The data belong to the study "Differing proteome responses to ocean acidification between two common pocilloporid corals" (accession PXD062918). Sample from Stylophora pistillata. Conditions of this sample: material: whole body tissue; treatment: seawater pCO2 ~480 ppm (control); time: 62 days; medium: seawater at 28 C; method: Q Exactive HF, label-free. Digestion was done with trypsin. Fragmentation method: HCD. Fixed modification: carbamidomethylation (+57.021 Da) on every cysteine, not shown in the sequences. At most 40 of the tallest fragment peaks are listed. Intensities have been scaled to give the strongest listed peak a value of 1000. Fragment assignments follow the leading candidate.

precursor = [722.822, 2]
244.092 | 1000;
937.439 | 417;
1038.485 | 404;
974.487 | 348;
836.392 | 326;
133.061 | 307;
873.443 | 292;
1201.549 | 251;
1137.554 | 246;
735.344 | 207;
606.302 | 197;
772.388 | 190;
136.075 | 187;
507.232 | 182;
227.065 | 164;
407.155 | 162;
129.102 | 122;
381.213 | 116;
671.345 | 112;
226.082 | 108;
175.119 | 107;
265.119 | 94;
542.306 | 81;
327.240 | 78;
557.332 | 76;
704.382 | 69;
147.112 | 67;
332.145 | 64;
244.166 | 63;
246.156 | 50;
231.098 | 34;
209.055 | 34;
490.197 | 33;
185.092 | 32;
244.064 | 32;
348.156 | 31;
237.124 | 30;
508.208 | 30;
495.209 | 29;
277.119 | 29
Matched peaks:
y1	175.12
y2	246.16
y4	507.23
y5	606.30
y6	735.34
y7	836.39
y8	937.44
y9	1038.49
y10	1201.55
b2	244.09
b3	407.16
b4	508.21
y5-CH4SO	542.31
y6-CH4SO	671.35
y8-CH4SO	873.44
y9-CH4SO	974.49
y10-CH4SO	1137.55
b2-H2O	226.08
b2-NH3	227.07
b4-H2O	490.20
TE internal	231.10
YT-CO internal	237.12
YT internal	265.12
TTE internal	332.15
imm(Y)	136.08
Possible sequences: {"DQYTTTEVNM(+15.99)AR": "99%"}
Mods: oxidation on M10
Molecular formula: C58H93N17O24S
Calculated mass: 1443.6300 Da
Source protein: Prefoldin subunit 3 (Vbp1, A0A2B4SZ22)
Organism: Stylophora pistillata
Order not shown by the fragments: D1-Q2, N9-M10